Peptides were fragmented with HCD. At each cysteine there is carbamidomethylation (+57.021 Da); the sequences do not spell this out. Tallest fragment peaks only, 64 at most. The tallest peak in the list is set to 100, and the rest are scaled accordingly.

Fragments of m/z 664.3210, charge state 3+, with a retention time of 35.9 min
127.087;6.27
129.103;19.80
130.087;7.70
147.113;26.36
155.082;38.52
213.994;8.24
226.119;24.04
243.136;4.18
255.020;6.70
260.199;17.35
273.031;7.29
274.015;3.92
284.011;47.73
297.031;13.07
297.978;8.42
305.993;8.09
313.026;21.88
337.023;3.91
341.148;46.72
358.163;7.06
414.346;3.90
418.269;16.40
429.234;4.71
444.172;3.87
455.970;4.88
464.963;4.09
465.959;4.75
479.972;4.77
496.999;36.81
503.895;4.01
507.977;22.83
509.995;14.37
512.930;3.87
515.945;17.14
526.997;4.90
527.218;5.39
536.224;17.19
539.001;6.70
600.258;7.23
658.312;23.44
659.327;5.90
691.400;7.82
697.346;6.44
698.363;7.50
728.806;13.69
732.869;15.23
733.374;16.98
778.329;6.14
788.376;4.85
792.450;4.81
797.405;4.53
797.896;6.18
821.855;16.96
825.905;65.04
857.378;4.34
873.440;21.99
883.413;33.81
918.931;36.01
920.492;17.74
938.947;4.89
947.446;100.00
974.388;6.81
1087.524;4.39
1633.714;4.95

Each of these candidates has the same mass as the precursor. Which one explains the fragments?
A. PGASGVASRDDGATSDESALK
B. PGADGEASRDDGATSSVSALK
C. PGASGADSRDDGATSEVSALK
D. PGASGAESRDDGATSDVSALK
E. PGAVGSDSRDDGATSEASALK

PGADGEASRDDGATSSVSALK (B).

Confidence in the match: near certain
Peak identities: a(2) at 127.087 | y(1)-18 at 129.103 | y(1)-17 at 130.087 | y(1) at 147.113 | b(2) at 155.082 | b(3) at 226.119 | y(2) at 260.199 | b(4) at 341.148 | y(4) at 418.269 | b(6) at 527.218 | b(11)^2 at 536.224 | b(13)^2 at 600.258 | precursor-18^3 at 658.312 | y(7) at 691.400 | y(14)^2 at 697.346 | b(16)-18^2 at 728.806 | y(15)^2 at 732.869 | y(15)^2 iso1 at 733.374 | b(17)-18^2 at 778.329 | y(16)-18^2 at 788.376 | y(8) at 792.450 | y(16)^2 at 797.405 | b(18)-18^2 at 821.855 | y(17)^2 at 825.905 | b(19)-18^2 at 857.378 | y(18)^2 at 883.413 | y(19)^2 at 918.931 | y(20)-17^2 at 938.947 | y(20)^2 at 947.446